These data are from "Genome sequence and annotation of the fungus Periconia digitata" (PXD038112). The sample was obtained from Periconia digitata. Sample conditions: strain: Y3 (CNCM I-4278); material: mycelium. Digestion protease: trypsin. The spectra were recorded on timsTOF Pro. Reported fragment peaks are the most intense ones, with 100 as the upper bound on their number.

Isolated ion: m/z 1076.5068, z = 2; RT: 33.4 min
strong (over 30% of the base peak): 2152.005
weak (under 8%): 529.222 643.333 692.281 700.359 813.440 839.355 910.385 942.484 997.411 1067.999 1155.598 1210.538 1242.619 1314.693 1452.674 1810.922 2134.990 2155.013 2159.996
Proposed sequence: DQGVEYFASNVELGPNGVEK
ID confidence: 90%
Next best: none
Modified residues: none
Calculated mass: 2151.0120 Da
Precursor error: -6.0 ppm
Intensity explained: 89%
Order taken from the database: D1-E5, N10-V11, P15-K20
Assignments: 643.333: y6; 700.359: y7; 813.440: y8; 942.484: y9; 1155.598: y11; 1242.619: y12; 529.222: b5; 692.281: b6; 839.355: b7; 910.385: b8; 997.411: b9; 1210.538: b11; 1452.674: b13; 1067.999: p-NH3 2+; 2152.005: p